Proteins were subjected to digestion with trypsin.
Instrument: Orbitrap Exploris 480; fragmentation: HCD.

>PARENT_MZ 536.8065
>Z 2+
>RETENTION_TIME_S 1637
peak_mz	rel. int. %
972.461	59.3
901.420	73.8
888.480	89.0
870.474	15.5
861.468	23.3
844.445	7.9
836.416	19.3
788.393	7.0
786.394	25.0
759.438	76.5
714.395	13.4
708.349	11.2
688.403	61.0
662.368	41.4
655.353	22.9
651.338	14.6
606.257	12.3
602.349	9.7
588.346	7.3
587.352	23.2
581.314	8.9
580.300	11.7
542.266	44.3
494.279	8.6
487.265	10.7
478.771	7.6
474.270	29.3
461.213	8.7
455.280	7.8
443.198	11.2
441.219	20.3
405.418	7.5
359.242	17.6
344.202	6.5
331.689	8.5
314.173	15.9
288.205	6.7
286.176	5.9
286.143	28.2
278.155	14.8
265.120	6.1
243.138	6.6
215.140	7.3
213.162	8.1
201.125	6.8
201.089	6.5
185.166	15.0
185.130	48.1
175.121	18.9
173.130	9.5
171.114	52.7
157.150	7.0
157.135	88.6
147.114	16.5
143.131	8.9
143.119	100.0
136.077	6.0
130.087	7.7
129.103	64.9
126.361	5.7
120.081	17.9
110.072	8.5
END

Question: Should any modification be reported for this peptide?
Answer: No modifications to list.

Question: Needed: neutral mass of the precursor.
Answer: (m/z − 1.00728) × 2 = 1071.598 Da.

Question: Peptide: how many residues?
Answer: Peptide length = 10 residues.

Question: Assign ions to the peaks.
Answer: 175.121 [y1]; 288.205 [y2]; 359.242 [y3]; 474.270 [y4]; 587.352 [y5]; 688.403 [y6]; 759.438 [y7]; 888.480 [y8]; 185.130 [b2]; 314.173 [b3]; 870.474 [y8-H2O]; 157.135 [a2]; 286.176 [a3]

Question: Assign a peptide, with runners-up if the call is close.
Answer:
- ALEATLDALR 99%
Another precursor seems to contribute: VADMLTYMK (2+, m/z 536.27): 147.114 [y1]; 171.114 [b2]; 278.155 [y2]; 286.143 [b3]; 441.219 [y3]; 542.266 [y4]; 655.353 [y5]; 786.394 [y6]; 901.420 [y7]; 972.461 [y8]